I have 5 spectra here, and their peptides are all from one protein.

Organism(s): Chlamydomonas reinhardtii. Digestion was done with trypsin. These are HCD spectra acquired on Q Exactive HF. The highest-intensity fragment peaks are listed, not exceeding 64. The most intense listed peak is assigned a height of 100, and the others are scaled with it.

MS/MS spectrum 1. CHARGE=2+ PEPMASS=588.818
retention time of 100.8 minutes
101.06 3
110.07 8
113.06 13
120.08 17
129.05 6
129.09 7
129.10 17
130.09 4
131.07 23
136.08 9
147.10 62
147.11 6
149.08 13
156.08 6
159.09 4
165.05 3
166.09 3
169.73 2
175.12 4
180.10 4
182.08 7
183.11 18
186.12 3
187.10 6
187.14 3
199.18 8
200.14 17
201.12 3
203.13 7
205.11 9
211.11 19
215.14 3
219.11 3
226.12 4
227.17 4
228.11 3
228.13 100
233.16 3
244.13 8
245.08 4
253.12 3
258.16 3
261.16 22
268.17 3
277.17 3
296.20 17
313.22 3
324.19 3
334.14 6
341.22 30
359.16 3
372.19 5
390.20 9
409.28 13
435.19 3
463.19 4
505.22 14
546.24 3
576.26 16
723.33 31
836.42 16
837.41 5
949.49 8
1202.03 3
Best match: LNLLFADENK
Posterior probability: 99%
Next best: none close
Peak assignments:
b2: 228.13
y6: 723.33
b3: 341.22
y2: 261.16
b2-NH3: 211.11
imm F: 120.08
y1-H2O: 129.10
a2: 200.14
y7: 836.42
y5: 576.26
y4: 505.22
y3: 390.20
y8: 949.49
y2-NH3: 244.13
LL-CO internal: 199.18
FAD internal: 334.14
y1: 147.11
y3-H2O: 372.19
y1-NH3: 130.09
LL internal: 227.17
FADE internal: 463.19
DE internal: 245.08
b3-NH3: 324.19
FA internal: 219.11
a3: 313.22

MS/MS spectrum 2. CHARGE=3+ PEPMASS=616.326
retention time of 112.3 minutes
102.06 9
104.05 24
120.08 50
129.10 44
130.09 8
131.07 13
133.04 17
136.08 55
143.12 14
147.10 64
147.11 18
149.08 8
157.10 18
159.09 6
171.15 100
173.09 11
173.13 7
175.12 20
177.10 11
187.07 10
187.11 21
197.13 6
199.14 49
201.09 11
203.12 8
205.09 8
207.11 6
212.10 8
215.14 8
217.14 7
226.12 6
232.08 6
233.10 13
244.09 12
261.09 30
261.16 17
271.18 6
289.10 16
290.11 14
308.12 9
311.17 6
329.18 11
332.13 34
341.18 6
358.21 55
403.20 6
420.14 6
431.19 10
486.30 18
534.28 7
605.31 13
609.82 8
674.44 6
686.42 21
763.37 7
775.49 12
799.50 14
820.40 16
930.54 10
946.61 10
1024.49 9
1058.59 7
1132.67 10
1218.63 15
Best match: VVMEAVC(cam)QMLSIKPNK
Posterior probability: 99%
Next best: none close
Peak assignments:
a2: 171.15
y3: 358.21
b2: 199.14
y1-H2O: 129.10
MEA internal: 332.13
imm M: 104.05
y6: 686.42
y4: 486.30
y1: 147.11
imm C(cam): 133.04
y2: 261.16
y10: 1218.63
y7: 799.50
y8: 930.54
imm E: 102.06
y1-NH3: 130.09
y10^2+: 609.82
y9: 1058.59
y3-NH3: 341.18
C(cam)QM internal: 420.14

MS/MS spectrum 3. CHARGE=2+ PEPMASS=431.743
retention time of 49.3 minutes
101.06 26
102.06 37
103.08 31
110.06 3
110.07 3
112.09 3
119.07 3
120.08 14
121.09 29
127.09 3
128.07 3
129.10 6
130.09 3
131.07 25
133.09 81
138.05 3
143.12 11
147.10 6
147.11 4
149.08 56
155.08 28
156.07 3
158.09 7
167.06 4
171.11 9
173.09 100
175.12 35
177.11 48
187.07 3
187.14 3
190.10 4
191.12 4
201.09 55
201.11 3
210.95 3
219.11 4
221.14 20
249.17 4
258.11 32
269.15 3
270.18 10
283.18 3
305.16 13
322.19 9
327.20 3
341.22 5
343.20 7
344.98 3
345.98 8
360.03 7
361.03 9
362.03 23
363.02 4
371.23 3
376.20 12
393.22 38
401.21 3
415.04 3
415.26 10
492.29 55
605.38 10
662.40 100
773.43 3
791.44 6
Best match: AEGLVAFR
Posterior probability: 99%
Next best: none close
Peak assignments:
y6: 662.40
a2: 173.09
y4: 492.29
b2: 201.09
y3: 393.22
imm E: 102.06
y1: 175.12
b3: 258.11
imm F: 120.08
y2-NH3: 305.16
y3-NH3: 376.20
GL-CO internal: 143.12
GLV internal: 270.18
y5: 605.38
y2: 322.19
GL internal: 171.11
y1-NH3: 158.09
y7: 791.44
GLVA internal: 341.22
AF internal: 219.11
AF-CO internal: 191.12
y7-H2O: 773.43
imm R-NH3: 112.09
EG internal: 187.07

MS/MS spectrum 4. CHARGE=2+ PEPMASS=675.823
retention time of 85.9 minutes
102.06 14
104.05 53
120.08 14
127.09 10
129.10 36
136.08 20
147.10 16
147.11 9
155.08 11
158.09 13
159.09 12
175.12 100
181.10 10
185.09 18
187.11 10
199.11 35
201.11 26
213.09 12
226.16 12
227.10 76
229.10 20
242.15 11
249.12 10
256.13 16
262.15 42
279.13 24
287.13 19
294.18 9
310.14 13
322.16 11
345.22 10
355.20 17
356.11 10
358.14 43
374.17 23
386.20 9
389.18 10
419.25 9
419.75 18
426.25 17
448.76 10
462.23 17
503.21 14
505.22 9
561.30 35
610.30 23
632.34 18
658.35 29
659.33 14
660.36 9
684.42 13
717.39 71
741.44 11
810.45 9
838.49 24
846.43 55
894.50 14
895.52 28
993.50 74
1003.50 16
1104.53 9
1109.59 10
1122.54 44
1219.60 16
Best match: MPEFEGVVAESR
Posterior probability: 99%
Next best: none close
Peak assignments:
y1: 175.12
PE internal: 227.10
y9: 993.50
y7: 717.39
y8: 846.43
imm M: 104.05
y10: 1122.54
b3: 358.14
y2: 262.15
PE-CO internal: 199.11
y5: 561.30
a2: 201.11
y3-NH3: 374.17
y11^2+: 610.30
b2: 229.10
y4: 462.23
y11: 1219.60
imm E: 102.06
PEFE internal: 503.21
imm F: 120.08
y1-NH3: 158.09
y10-H2O: 1104.53
y6: 660.36
b4: 505.22

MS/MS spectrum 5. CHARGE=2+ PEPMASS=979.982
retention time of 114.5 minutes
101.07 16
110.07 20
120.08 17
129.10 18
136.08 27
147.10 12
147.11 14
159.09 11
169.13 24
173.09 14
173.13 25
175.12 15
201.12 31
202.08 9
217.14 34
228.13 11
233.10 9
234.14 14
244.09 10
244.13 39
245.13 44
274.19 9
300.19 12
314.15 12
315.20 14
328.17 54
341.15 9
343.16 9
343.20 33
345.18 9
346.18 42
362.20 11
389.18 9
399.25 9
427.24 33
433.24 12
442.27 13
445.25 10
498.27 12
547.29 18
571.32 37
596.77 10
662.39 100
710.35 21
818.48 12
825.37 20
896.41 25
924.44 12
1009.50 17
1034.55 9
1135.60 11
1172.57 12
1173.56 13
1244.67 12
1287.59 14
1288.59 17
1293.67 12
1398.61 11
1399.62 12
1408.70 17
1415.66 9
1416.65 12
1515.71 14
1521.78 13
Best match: LMTVVQDYLADYNAQSK
Posterior probability: 99%
Next best: none close
Peak assignments:
b3-H2O: 328.17
b2: 245.13
b3: 346.18
a2: 217.14
b4-H2O: 427.24
imm Y: 136.08
y8: 896.41
y6: 710.35
y7: 825.37
y1-H2O: 129.10
y5: 547.29
y11 13C: 1288.59
y9: 1009.50
imm Q: 101.07
y1: 147.11
y2: 234.14
y11: 1287.59
TVV internal: 300.19
y10: 1172.57
y12-NH3 13C: 1399.62
y4: 433.24
y12-NH3: 1398.61
y3: 362.20
b4: 445.25
VQD internal: 343.16
y3-NH3: 345.18

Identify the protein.
Dynein axonemal heavy chain 7 (CHLRE_05g244250v5, A0A2K3DSC5).